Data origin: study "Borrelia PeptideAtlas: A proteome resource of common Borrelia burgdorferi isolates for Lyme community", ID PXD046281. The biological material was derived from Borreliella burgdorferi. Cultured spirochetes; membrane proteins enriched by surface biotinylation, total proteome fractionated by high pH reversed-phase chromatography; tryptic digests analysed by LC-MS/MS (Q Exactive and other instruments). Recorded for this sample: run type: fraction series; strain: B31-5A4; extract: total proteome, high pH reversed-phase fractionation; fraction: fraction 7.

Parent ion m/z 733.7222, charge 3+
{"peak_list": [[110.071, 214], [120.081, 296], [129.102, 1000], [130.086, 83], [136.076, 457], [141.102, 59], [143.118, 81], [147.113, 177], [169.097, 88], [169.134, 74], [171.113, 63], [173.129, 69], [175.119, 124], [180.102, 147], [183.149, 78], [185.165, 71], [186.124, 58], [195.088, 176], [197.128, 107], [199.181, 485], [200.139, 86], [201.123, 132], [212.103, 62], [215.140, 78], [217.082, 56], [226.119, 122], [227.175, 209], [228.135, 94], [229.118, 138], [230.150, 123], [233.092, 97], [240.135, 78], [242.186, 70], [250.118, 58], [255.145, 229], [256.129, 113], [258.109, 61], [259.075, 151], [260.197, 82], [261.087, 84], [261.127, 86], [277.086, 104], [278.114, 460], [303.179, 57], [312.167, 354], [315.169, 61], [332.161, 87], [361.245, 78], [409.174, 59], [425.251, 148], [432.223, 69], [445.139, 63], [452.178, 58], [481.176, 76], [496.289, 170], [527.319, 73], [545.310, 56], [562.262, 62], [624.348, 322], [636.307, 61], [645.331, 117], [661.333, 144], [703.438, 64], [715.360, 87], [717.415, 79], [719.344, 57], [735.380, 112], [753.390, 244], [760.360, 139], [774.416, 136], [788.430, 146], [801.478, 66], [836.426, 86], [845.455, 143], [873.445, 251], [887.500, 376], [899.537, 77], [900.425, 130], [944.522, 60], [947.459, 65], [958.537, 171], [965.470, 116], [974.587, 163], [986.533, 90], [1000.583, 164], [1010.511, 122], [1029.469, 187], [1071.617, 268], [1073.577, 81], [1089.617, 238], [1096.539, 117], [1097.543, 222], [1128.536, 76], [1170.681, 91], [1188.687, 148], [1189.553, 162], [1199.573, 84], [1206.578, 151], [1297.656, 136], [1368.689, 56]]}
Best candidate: IIGNFKDVIAVEM(+15.99)EGAAIGHV, near certain
Calculated monoisotopic mass: 2198.1405 Da
Matched intensity: 34%
Bond coverage: 14 of 20
Precursor neutral mass: 2198.145 Da
Assignments: a2 = 199.181, b8 = 887.500, y3 = 312.167, y7 = 624.348, immonium F = 120.081, b10 = 1071.617, y8 = 753.390, y2 = 255.145, immonium H = 110.071, b2 = 227.175, y10 = 1029.469, y5 = 496.289, b9 = 1000.583, y4 = 425.251, b7 = 788.430, y9 = 900.425, y10-CH4SO = 965.470, y8-H2O = 735.380, b11 = 1170.681, y9-CH4SO = 836.426, y12 = 1199.573, y11 = 1128.536, internal IGNF = 432.223, internal EGA = 258.109, b5 = 545.310